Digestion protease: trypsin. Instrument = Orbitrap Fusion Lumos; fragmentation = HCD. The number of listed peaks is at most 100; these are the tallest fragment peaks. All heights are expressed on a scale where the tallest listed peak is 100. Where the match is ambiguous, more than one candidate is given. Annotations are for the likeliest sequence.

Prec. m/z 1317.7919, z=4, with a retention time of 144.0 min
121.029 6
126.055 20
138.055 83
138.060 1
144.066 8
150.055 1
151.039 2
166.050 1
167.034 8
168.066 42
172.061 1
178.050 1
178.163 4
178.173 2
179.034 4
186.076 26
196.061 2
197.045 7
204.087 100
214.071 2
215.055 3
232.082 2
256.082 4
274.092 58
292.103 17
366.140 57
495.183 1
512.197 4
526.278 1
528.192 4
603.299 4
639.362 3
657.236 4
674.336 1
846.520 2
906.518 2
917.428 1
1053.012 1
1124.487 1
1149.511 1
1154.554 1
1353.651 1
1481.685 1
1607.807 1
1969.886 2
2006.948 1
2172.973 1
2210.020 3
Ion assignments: [(138.06, "ox HexNAc fragment"), (144.07, "ox HexNAc fragment"), (168.07, "ox HexNAc-2H2O"), (186.08, "ox HexNAc-H2O"), (204.09, "ox HexNAc"), (274.09, "ox NeuAc-H2O"), (292.10, "ox NeuAc"), (366.14, "ox HexHexNAc"), (512.20, "ox HexHexNAcFuc"), (528.19, "ox Hex2HexNAc"), (603.30, "y5"), (657.24, "ox HexHexNAcNeuAc"), (674.34, "y6"), (917.43, "y8"), (1149.51, "y10"), (2006.95, "Y0"), (2210.02, "Y1")]
Best match: AVISMLNETMNEAPEETK plus an N-glycan near 3260 Da; its composition is open, taking the precursor as the M+1 isotope peak 0.90